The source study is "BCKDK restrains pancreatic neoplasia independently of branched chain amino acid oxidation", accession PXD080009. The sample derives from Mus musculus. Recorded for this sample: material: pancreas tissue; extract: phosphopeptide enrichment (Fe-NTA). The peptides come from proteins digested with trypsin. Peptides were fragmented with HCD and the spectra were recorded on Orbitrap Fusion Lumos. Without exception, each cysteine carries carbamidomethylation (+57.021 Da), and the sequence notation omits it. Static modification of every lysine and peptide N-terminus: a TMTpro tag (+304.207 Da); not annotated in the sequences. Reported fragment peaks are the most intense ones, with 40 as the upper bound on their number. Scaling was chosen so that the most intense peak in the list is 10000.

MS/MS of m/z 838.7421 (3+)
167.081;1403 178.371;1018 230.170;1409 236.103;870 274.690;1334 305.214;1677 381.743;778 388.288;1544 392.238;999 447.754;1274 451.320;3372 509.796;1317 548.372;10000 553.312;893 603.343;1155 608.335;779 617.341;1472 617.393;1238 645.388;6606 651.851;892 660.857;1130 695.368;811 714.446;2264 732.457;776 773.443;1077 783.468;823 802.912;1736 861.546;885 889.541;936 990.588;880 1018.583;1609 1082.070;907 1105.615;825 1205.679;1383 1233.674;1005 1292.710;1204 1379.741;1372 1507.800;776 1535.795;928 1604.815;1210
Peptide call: RETVVESQSSQS(ph)PS(ph)PK
Assignment confidence: tentative
Alternative assignments: RETVVESQSS(ph)QSPS(ph)PK, speculative; RETVVESQS(ph)SQSPS(ph)PK, speculative
Protein match: MKIAA3013 protein (Scaf11, Q6ZPE9)
Species: Mus musculus
Neutral mass: 2513.204 Da
Peak assignments (top candidate):
* 548.372 = y2
* 451.320 = y1
* 714.446 = y4-H3PO4
* 802.912 = b12-H3PO4^2+
* 305.214 = tag ion
* 1018.583 = b6
* 617.341 = b8^2+
* 1205.679 = a8
* 274.690 = y2^2+
* 509.796 = b6^2+
* 617.393 = y3-H3PO4
* 1604.815 = b12-H3PO4
* 660.857 = b9^2+
* 773.443 = b4-NH3
* 1233.674 = b8
* 889.541 = b5
* 1535.795 = b11
* 553.312 = b7^2+
* 651.851 = b9-H2O^2+
* 861.546 = a5
* 990.588 = a6
* 1105.615 = b7
* 695.368 = b10-H2O^2+
* 608.335 = b8-H2O^2+
* 1507.800 = a11